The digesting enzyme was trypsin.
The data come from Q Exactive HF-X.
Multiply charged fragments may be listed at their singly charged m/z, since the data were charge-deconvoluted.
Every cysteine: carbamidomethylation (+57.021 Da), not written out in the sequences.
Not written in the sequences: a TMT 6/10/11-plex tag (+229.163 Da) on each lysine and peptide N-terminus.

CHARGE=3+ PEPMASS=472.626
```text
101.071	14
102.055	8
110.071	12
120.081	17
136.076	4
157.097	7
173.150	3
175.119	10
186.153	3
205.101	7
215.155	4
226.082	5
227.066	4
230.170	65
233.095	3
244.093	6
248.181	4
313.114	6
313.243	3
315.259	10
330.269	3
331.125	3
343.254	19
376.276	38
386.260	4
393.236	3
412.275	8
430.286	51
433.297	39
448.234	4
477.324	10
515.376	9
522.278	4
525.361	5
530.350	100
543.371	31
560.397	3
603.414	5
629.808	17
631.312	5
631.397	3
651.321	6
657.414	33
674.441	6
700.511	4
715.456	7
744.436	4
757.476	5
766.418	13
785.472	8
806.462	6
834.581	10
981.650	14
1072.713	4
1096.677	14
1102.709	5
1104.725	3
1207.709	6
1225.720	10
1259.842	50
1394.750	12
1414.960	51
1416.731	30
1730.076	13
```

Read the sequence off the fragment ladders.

Charge 3+ and m/z 472.626 put the neutral mass of the precursor at 1414.856 Da.

y ions in order from the C-terminus, measured from water plus a proton (19.018):
y1 376.276: +357.258 = K(+229.16)
y2 433.297: +57.021 = G
y3 530.350: +97.053 = P
y4 631.397: +101.047 = T
Remainder from the last y ion to MH+: 784.47 = a gap (residues unknown)

b series, read from the N-terminus, starting from a proton (1.007):
b1 343.254: +342.247 = L/I with the terminal +229.16
b2 430.286: +87.032 = S
b3 543.371: +113.085 = L/I
b4 657.414: +114.043 = N
b5 785.472: +128.058 = Q

It matches ISINQTPGK, which is 1414.855 Da by calculation. The mass differences alone cannot distinguish L from I.

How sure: confident
Fragment assignments: {"y1": 376.276, "y2": 433.297, "y3": 530.350, "y4": 631.397, "b1": 343.254, "b2": 430.286, "b3": 543.371, "b4": 657.414, "b5": 785.472, "b2-18": 412.275, "b3-18": 525.361, "a1": 315.259, "a3": 515.376, "a5": 757.476, "imm(Q)": 101.071, "intact tag": 230.170}